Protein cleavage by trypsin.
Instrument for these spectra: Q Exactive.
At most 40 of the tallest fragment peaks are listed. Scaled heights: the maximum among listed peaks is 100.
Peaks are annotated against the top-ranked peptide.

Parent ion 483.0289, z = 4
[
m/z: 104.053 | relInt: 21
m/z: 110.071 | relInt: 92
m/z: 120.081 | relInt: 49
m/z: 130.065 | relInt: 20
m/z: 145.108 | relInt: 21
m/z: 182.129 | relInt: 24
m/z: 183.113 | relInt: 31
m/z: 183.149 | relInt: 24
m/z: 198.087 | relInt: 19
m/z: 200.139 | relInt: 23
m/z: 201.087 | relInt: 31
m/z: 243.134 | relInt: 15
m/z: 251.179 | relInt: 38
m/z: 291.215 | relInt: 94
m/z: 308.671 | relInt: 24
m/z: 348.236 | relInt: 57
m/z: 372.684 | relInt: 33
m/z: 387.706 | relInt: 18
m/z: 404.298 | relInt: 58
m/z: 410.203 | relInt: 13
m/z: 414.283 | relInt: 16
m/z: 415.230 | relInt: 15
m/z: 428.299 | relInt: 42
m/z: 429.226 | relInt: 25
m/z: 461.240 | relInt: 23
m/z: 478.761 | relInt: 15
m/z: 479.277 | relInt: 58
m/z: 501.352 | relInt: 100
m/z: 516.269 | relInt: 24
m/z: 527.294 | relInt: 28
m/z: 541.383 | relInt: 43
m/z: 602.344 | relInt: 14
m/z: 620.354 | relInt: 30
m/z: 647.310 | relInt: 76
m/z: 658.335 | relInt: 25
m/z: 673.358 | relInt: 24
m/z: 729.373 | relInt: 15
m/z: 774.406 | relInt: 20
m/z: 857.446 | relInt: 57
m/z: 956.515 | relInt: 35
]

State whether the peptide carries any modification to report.
Yes, it carries an iTRAQ 4-plex tag on the N-terminus and an iTRAQ 4-plex tag on K14.

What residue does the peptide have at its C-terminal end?
K = lysine.

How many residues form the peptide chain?
Number of residues: 14.

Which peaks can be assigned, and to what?
291.22 (y1 +K(+144.10)) | 404.30 (y2 +L) | 501.35 (y3 +P) | 251.18 (y3(2+)) | 516.27 (b3 +(+144.10)-HSF) | 647.31 (b4 +M) | 372.68 (b5(2+) +P) | 857.45 (b6 +I) | 429.23 (b6(2+)) | 956.52 (b7 +V) | 478.76 (b7(2+)) | 243.13 (internal LE) | 104.05 (imm(M)) | 110.07 (imm(H)) | 120.08 (imm(F)) | 145.11 (tag ion)

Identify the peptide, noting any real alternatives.
* (+144.10)-HSFMPIVLEMVPLK(+144.10): 0.99

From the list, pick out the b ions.
b3, b4, b5, b6 and b7.